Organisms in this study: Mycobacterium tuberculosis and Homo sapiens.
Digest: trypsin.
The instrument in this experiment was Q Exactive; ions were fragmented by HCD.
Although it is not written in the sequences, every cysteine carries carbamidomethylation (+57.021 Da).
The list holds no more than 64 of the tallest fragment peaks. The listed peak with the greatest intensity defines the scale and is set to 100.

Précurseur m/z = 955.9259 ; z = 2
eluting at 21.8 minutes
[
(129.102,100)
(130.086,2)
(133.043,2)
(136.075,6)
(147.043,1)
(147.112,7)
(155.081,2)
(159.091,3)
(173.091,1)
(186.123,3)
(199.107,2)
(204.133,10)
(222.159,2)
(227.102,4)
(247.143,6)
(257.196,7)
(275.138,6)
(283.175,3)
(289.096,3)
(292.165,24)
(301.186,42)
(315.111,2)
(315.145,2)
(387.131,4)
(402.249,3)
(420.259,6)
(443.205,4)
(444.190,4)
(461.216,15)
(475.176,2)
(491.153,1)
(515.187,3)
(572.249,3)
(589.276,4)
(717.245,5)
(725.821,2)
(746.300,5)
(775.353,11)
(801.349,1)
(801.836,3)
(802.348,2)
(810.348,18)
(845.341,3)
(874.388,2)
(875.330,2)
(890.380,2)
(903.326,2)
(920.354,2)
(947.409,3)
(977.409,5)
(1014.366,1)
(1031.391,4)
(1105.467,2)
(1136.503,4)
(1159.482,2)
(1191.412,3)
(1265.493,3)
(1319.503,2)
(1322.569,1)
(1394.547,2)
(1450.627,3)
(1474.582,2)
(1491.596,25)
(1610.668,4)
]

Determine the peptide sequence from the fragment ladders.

With m/z 955.9259 and charge 2+, the precursor has a neutral mass of 1909.837 Da.

y-ion series, C-terminus onward, starting at 19.018 (water plus a proton):
y1 147.112: +128.094 = K
y2 204.133: +57.021 = G
y3 301.186: +97.053 = P
y4 461.216: +160.030 = C(+57.02)
y5 589.276: +128.060 = Q
y6 775.353: +186.077 = W
y7 890.380: +115.027 = D
y8 977.409: +87.029 = S
y9 1105.467: +128.058 = Q
y10 1265.493: +160.026 = C(+57.02)
y11 1394.547: +129.054 = E
y12 1491.596: +97.049 = P
From: last y ion; to: whole peptide (MH+); difference: 419.25 = a stretch that the mass alone does not identify

b series, N-terminal end first, starting from the mass of a proton (1.007):
b2 292.165: +291.158 = a gap, perhaps K + Y
b3 420.259: +128.094 = K
b? 1136.503: +716.244 = a stretch that the mass alone does not identify
b? 1322.569: +186.066 = W
b? 1450.627: +128.058 = Q
b? 1610.668: +160.041 = C(+57.02)
What is left from the last b ion to MH+ less water: 282.17 = a stretch that the mass alone does not identify

That gives [291.158]KPECQSDWQCPGK; these steps do not settle the rest.

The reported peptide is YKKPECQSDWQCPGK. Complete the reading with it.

YK accounts for the 291.158 gap (calc. 291.158).
Total: 1909.845 Da calculated, 1909.837 Da from the precursor.

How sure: 99%
Explained peaks: 147.112 (y1), 204.133 (y2), 301.186 (y3), 461.216 (y4), 589.276 (y5), 775.353 (y6), 890.380 (y7), 977.409 (y8), 1105.467 (y9), 1265.493 (y10), 1394.547 (y11), 1491.596 (y12), 746.300 (y12 2+), 810.348 (y13 2+), 874.388 (y14 2+), 292.165 (b2), 420.259 (b3), 1136.503 (b9), 1322.569 (b10), 1450.627 (b11), 725.821 (b11 2+), 1610.668 (b12), 129.102 (y1-H2O), 130.086 (y1-NH3), 186.123 (y2-H2O), 283.175 (y3-H2O), 443.205 (y4-H2O), 444.190 (y4-NH3), 572.249 (y5-NH3), 801.349 (y13-H2O 2+), 801.836 (y13-NH3 2+), 275.138 (b2-NH3), 402.249 (b3-H2O), 947.409 (precursor-NH3 2+), 155.081 (PG internal), 199.107 (PE-CO internal), 227.102 (PE internal), 257.196 (KK internal), 289.096 (CQ internal), 315.111 (CPG internal), 315.145 (WQ internal), 387.131 (PEC internal), 475.176 (WQC internal), 491.153 (CQSD internal), 515.187 (PECQ internal), 717.245 (PECQSD internal), 133.043 (C(cam) immonium), 136.075 (Y immonium), 159.091 (W immonium)